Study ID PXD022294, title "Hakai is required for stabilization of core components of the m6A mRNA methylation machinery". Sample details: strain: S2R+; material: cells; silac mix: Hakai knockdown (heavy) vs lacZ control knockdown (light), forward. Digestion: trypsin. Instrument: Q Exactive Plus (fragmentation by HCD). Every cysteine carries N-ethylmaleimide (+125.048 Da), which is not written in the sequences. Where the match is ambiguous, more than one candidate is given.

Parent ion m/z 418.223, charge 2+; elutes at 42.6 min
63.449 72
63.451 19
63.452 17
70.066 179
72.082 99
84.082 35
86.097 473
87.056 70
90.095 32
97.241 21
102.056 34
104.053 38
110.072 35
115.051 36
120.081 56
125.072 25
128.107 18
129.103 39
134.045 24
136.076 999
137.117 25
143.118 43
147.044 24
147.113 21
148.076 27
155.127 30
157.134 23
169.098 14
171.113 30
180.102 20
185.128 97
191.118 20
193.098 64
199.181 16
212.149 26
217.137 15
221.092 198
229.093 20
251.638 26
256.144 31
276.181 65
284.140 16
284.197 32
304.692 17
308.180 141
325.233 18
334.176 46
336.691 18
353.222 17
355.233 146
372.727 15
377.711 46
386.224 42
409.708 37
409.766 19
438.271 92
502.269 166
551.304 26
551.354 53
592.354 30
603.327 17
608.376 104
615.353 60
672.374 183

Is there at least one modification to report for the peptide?
Yes, it carries oxidation on M4 and a heavy SILAC label on R7.

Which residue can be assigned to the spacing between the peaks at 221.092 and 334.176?
Difference 113.084, in line with leucine or isoleucine (L/I) (residue mass 113.084).

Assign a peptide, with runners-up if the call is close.
#1 YGLM(+15.99)AVR(+10.01) (0.99)

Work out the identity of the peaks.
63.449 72 unassigned
63.451 19 unassigned
63.452 17 unassigned
70.066 179 unassigned
72.082 99 immonium V
84.082 35 unassigned
86.097 473 immonium L/I
87.056 70 unassigned
90.095 32 unassigned
97.241 21 unassigned
102.056 34 unassigned
104.053 38 immonium M
110.072 35 unassigned
115.051 36 unassigned
120.081 56 unassigned
125.072 25 unassigned
128.107 18 unassigned
129.103 39 unassigned
134.045 24 unassigned
136.076 999 immonium Y
137.117 25 unassigned
143.118 43 internal-GL-CO
147.044 24 unassigned
147.113 21 unassigned
148.076 27 unassigned
155.127 30 unassigned
157.134 23 unassigned
169.098 14 unassigned
171.113 30 internal-GL
180.102 20 unassigned
185.128 97 y1
191.118 20 unassigned
193.098 64 a2
199.181 16 unassigned
212.149 26 unassigned
217.137 15 unassigned
221.092 198 b2
229.093 20 unassigned
251.638 26 y4++
256.144 31 unassigned
276.181 65 y5-CH4SO++
284.140 16 unassigned
284.197 32 y2
304.692 17 y6-CH4SO++
308.180 141 y5++
325.233 18 unassigned
334.176 46 b3
336.691 18 y6++
353.222 17 unassigned
355.233 146 y3
372.727 15 unassigned
377.711 46 unassigned
386.224 42 p-CH4SO++
409.708 37 p-NH3++
409.766 19 unassigned
438.271 92 y4-CH4SO
502.269 166 y4
551.304 26 unassigned
551.354 53 y5-CH4SO
592.354 30 unassigned
603.327 17 unassigned
608.376 104 y6-CH4SO
615.353 60 y5
672.374 183 y6

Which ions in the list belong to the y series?
y1, y2, y3, y4, y5 and y6.

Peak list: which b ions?
b2 and b3.

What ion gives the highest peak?
That peak, m/z 136.076, is immonium Y: the immonium ion of tyrosine.